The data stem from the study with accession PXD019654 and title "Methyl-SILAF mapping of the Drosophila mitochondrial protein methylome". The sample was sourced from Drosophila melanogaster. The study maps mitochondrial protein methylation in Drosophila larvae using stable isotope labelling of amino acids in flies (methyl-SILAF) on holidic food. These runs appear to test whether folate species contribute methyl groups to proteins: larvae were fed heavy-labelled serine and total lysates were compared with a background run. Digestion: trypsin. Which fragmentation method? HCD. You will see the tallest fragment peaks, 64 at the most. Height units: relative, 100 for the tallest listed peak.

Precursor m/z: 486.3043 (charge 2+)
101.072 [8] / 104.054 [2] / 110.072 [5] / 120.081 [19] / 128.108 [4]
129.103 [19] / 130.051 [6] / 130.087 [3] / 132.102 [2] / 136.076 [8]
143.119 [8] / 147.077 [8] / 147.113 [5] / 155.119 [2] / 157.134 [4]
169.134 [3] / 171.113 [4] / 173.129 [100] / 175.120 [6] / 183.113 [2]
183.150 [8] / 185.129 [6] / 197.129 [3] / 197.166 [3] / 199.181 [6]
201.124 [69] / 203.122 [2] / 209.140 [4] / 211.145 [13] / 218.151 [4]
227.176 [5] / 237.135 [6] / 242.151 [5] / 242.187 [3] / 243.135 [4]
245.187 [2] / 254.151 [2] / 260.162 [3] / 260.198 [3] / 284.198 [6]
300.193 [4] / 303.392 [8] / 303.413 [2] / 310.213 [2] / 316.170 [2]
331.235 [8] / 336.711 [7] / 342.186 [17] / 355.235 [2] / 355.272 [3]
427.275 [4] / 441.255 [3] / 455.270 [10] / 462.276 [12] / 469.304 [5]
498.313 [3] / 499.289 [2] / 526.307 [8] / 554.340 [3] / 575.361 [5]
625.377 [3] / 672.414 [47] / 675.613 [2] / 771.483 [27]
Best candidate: TVVPIMLAK
ID confidence: 99%
Close rivals: none in contention
Modified residues: none
Chemical formula: C45H82N10O11S
Calculated monoisotopic mass: 970.5885 Da
Error: +5.7 ppm
Matched intensity: 70%
Backbone bonds with an ion: 7 of 8
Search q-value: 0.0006
Measured neutral mass: 970.594 Da
Termini: one end was not made by the enzyme
Order not fixed by the main ion series: T1-V2
Annotated peaks: 104.054: imm M | 129.103: y1-H2O | 130.087: y1-NH3 | 147.113: y1 | 157.134: int. LA-CO | 169.134: int. VP-CO | 173.129: a2 | 183.113: b2-H2O | 183.150: int. PI-CO | 185.129: int. LA | 197.129: int. VP | 201.124: b2 | 211.145: int. PI | 218.151: y2 | 300.193: b3 | 310.213: int. VPI | 316.170: int. MLA | 331.235: y3 | 336.711: y6^2+ | 342.186: int. PIM | 441.255: int. VPIM | 455.270: int. PIML | 462.276: y4 | 526.307: int. PIMLA | 575.361: y5 | 672.414: y6 | 771.483: y7